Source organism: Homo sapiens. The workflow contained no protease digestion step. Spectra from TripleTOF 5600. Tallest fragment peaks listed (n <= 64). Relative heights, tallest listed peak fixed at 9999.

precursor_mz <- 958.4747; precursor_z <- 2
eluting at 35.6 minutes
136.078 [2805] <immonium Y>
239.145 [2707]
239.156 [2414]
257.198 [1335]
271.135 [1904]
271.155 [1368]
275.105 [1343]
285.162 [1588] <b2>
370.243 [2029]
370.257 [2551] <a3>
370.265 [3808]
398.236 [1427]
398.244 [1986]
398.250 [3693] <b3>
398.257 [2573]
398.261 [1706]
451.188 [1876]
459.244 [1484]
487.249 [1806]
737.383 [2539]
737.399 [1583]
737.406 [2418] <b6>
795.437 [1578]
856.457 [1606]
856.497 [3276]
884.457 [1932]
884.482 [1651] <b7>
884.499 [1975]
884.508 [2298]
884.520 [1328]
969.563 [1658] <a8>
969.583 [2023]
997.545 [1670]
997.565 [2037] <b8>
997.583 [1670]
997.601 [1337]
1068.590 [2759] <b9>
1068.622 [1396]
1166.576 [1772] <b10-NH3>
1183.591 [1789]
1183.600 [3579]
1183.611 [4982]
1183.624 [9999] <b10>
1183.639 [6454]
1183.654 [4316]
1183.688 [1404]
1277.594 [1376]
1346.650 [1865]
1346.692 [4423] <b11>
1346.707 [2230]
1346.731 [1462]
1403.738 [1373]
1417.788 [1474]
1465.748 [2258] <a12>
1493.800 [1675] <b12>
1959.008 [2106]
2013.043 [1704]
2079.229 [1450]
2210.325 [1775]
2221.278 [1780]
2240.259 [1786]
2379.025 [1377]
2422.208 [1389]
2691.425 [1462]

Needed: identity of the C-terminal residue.
The residue is serine (S).

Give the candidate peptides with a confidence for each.
RQIPQNFIADYFETSS (99%)

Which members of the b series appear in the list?
b2, b3, b6, b7, b8, b9, b10, b11 and b12.